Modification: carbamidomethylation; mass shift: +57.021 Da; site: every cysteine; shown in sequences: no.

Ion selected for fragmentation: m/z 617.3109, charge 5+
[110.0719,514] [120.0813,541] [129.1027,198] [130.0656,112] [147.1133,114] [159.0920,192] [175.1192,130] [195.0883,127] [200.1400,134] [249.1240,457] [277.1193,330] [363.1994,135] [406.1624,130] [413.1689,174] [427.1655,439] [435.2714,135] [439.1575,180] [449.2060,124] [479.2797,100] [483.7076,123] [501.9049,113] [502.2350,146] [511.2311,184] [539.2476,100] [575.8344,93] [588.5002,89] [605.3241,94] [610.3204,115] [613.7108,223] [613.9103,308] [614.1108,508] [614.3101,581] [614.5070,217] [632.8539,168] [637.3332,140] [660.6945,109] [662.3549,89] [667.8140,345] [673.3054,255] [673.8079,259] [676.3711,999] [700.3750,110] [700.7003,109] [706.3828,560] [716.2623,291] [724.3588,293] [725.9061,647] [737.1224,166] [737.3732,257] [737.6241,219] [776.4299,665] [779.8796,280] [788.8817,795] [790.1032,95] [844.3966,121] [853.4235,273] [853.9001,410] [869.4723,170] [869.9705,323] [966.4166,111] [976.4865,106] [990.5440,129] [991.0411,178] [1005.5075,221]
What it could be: {"HGEDYNHIHGGKWTVSNLRLYLESTR": "99%"}
Modified residues: none | Chemical formula: C136H204N42O41 | Monoisotopic mass: 3081.5169 Da | Error: +0.4 ppm | Matched intensity: 56% | Cleavages seen: 15 of 25 | Source protein: Polyglutamylase complex subunit TTLL1 (TTLL1, O95922) | Stretches of unproven order: H1-G2, E3-D4, Y5-N6, G10-K12, L18-Y21, L22-E23, S24-T25
Peak annotations:
imm. H: 110.0719
imm. W: 159.0920
y1: 175.1192
b2: 195.0883
y3: 363.1994
b7++: 427.1655
b4: 439.1575
b12+++: 449.2060
b8++: 483.7076
b13+++: 511.2311
y9++: 575.8344
y5: 605.3241
p-H2O^5: 613.7108
p-NH3^5: 613.9103
p-NH3^5 iso1: 614.1108
p-NH3^5 iso2: 614.3101
p-NH3^5 iso3: 614.5070
y10++: 632.8539
y17+++: 660.6945
b12++: 673.3054
b12++ iso1: 673.8079
y11++: 676.3711
y18+++: 706.3828
b6: 716.2623
y12++: 725.9061
y13++: 776.4299
y14++: 869.4723
y14++ iso1: 869.9705
b8: 966.4166
y17++: 990.5440
y17++ iso1: 991.0411

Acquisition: The sample material stems from Homo sapiens. Digestion protease: trypsin. How were the ions fragmented? By HCD.